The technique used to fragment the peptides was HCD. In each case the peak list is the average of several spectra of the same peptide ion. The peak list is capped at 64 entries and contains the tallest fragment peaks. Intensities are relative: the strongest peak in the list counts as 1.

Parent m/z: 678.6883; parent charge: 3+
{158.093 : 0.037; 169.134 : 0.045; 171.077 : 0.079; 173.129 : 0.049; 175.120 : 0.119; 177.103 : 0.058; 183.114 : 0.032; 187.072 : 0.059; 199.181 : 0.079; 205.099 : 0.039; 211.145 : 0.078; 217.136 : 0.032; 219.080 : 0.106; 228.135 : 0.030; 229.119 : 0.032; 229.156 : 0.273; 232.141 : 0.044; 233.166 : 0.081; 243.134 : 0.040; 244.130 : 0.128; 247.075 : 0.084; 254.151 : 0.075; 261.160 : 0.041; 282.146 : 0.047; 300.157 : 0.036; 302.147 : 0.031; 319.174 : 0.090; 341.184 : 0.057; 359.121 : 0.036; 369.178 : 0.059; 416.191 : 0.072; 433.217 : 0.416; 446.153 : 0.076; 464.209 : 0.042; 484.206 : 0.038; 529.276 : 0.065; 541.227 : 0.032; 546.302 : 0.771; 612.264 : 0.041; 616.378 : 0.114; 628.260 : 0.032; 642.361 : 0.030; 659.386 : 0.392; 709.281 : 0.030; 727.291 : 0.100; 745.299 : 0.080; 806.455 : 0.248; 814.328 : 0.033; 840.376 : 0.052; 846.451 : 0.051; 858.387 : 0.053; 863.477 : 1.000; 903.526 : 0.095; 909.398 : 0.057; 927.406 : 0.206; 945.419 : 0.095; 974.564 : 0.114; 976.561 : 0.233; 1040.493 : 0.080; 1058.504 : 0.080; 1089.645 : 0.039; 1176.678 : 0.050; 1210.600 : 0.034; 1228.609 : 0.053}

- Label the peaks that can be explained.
  175.120 → y1
232.141 → y2
319.174 → y3
433.217 → y4
546.302 → y5
659.386 → y6
806.455 → y7
863.477 → y8
976.561 → y9
1089.645 → y10
1176.678 → y11
187.072 → b2
300.157 → b3
745.299 → b7
858.387 → b8
945.419 → b9
1058.504 → b10
1228.609 → b12
158.093 → y1-NH3
302.147 → y3-NH3
416.191 → y4-NH3
529.276 → y5-NH3
642.361 → y6-NH3
846.451 → y8-NH3
282.146 → b3-H2O
369.178 → b4-H2O
484.206 → b5-H2O
612.264 → b6-H2O
727.291 → b7-H2O
840.376 → b8-H2O
927.406 → b9-H2O
1040.493 → b10-H2O
1210.600 → b12-H2O
177.103 → internal-GF-CO
205.099 → internal-GF
228.135 → internal-LN
229.119 → internal-DL
233.166 → internal-FI-CO
261.160 → internal-FI
359.121 → internal-DQD
446.153 → internal-SDQD

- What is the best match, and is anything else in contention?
  EGISDQDLSLLGFILNSGR [0.99]

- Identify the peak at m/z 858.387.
  The peak at m/z 858.387 is b8: the first 8 residues (EGISDQDL), charge 1+.

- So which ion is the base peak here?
  m/z 863.477 is labelled y8, which refers to the last 8 residues (GFILNSGR), charge 1+.

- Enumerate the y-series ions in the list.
  y1, y2, y3, y4, y5, y6, y7, y8, y9, y10 and y11.